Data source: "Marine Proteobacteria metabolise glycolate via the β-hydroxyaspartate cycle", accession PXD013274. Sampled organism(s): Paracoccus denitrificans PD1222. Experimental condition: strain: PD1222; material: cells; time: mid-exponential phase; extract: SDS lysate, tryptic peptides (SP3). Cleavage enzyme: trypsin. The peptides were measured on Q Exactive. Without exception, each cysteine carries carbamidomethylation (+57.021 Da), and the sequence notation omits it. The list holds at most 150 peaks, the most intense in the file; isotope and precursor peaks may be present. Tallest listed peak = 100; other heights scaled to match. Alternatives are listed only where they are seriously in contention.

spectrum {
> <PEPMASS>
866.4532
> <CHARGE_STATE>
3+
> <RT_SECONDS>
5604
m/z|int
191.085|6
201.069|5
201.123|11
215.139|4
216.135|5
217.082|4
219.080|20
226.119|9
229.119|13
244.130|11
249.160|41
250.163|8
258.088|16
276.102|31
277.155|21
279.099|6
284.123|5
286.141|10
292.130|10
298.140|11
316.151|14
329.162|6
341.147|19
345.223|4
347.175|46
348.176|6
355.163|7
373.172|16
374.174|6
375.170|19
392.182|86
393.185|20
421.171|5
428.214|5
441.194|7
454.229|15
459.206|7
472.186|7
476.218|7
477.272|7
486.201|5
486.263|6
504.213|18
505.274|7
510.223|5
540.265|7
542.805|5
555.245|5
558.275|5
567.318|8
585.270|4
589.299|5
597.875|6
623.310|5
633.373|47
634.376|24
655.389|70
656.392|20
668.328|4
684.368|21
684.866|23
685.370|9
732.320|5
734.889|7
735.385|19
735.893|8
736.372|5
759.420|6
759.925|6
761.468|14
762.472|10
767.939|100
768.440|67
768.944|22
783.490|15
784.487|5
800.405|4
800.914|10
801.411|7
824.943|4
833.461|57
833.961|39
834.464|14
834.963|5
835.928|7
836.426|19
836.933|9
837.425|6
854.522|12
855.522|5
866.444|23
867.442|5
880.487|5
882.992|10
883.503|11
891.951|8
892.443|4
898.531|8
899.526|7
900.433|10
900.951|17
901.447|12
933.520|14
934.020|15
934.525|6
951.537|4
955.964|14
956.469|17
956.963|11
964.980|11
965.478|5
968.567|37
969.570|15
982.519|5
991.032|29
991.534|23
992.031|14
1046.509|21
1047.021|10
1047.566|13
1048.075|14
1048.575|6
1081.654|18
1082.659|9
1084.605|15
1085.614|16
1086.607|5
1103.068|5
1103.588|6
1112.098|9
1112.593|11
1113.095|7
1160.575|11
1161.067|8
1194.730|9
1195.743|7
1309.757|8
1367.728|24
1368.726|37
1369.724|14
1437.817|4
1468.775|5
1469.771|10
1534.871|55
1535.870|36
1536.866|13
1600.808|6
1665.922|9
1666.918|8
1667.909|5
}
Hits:
#1 MSGVEIDTVMPQDLINAKPAAAAVR - 0.99
Modified residues: none
Elemental formula: C111H189N31O36S2
Theoretical neutral mass: 2596.3353 Da
Precursor error: +1.0 ppm
Backbone bonds with an ion: 18 of 24
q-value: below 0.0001
Precursor neutral mass: 2596.338 Da
Residues whose order the peaks leave open: M1-S2, P19-A22, A23-R25
Ion assignments: 767.939 [y15^2] | 655.389 [y7] | 768.440 [y15^2 13C] | 833.461 [y16^2] | 1534.871 [y15] | 347.175 [a4] | 833.961 [y16^2 13C] | 968.567 [y10] | 1535.870 [y15 13C] | 276.102 [b3] | 991.032 [y19^2] | 991.534 [y19^2 13C] | 768.944 [y15^2 13C2] | 656.392 [y7 13C] | 219.080 [b2] | 341.147 [int PQD] | 375.170 [b4] | 1081.654 [y11] | 504.213 [b5] | 373.172 [int SGVE] | 258.088 [b3-H2O] | 783.490 [y8] | 934.020 [y18^2 13C] | 454.229 [int PQDL] | 969.570 [y10 13C] | 1048.075 [y20^2 13C] | 834.464 [y16^2 13C2] | 316.151 [int DTV] | 992.031 [y19^2 13C2] | 933.520 [y18^2] | 1047.566 [y20^2] | 1536.866 [y15 13C2] | 229.119 [int VE] | 854.522 [y9] | 1112.593 [y21^2 13C] | 201.123 [int TV] | 244.130 [int SGV] | 298.140 [int DTV-H2O] | 882.992 [y17^2] | 286.141 [int GVE] | 1112.098 [y21^2] | 1082.659 [y11 13C] | 1194.730 [y12] | 1665.922 [y16] | 226.119 [int PQ] | 1666.918 [y16 13C] | 1309.757 [y13] | 567.318 [int PQDLI] | 476.218 [a5] | 1113.095 [y21^2 13C2] | 1195.743 [y12 13C] | 459.206 [int EIDT] | 472.186 [int MPQD] | 1048.575 [y20^2 13C2] | 191.085 [a2] | 759.420 [y15-NH3^2] | 1103.588 [y21-NH3^2] | 759.925 [y15-NH3^2 13C] | 934.525 [y18^2 13C2] | 597.875 [y12^2] | 374.174 [int SGVE 13C] | 348.176 [a4 13C] | 855.522 [y9 13C] | 784.487 [y8 13C] | 486.201 [b5-H2O] | 982.519 [y19-NH3^2] | 201.069 [b2-H2O] | 1667.909 [y16 13C2] | 834.963 [y16^2 13C3] | 732.320 [b7] | 345.223 [y3] | 217.082 [int DT] | 824.943 [y16-NH3^2] | 1437.817 [y14] | 951.537 [y10-NH3]
Probably co-isolated: LYDLYQEAMTPADWHKPIFTR/3 at m/z 865.76, with 277.155 [b2] | 392.182 [b3] | 633.373 [y5] | 668.328 [b5] | 761.468 [y6] | 898.531 [y7] | 1084.605 [y8] | 1367.728 [y11] | 1468.775 [y12]